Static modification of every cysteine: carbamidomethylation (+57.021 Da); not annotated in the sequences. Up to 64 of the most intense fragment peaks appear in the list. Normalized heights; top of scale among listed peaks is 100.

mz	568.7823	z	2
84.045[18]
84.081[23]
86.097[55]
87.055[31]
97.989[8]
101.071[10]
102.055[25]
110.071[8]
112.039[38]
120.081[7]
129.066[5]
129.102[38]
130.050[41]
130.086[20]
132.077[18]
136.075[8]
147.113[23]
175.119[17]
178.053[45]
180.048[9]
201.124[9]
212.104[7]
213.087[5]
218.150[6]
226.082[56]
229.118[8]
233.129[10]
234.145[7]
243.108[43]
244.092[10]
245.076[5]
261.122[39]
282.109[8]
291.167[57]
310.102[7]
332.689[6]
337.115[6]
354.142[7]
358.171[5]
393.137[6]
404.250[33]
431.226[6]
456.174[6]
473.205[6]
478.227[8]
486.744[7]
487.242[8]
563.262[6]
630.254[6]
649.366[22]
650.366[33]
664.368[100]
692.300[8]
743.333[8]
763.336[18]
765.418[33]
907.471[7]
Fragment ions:
mz,ion
147.113,y1 +K
234.145,y2 +S
291.167,y3 +G
404.250,y4 +I
664.368,y6 +PY
332.689,y6²⁺
765.418,y7 +T
130.050,b1 +[Acetyl]-S
244.092,b2 +N
473.205,b4 +QT
129.102,y1-H2O
130.086,y1-NH3
226.082,b2-H2O
354.142,b3-H2O
456.174,b4-NH3
102.055,a1
233.129,internal PY-CO
243.108,internal NQ
261.122,internal PY
431.226,internal PYIG
84.045,Imm-Q-NH3
84.081,Imm-K-NH3
86.097,Imm-L/I
87.055,Imm-N
101.071,Imm-Q
136.075,Imm-Y
Match: [Acetyl]-SNQTPYIGSK (high, 99%)
Mods: acetylation on the N-terminus | Chemical formula: C49H77N13O18 | Theoretical neutral mass: 1135.5510 Da | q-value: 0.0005 | Observed mass: 1135.550 Da

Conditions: Sample species: Caenorhabditis elegans. Conditions of this sample: material: whole animals, neuronal proteins labelled by TurboID; genotype: pkc-1(nj3) loss of function; pan-neuronal TurboID; time: young adult; extract: streptavidin-enriched proteins, total peptides. Proteins were digested with trypsin. Instrument = Q Exactive HF; fragmentation = HCD.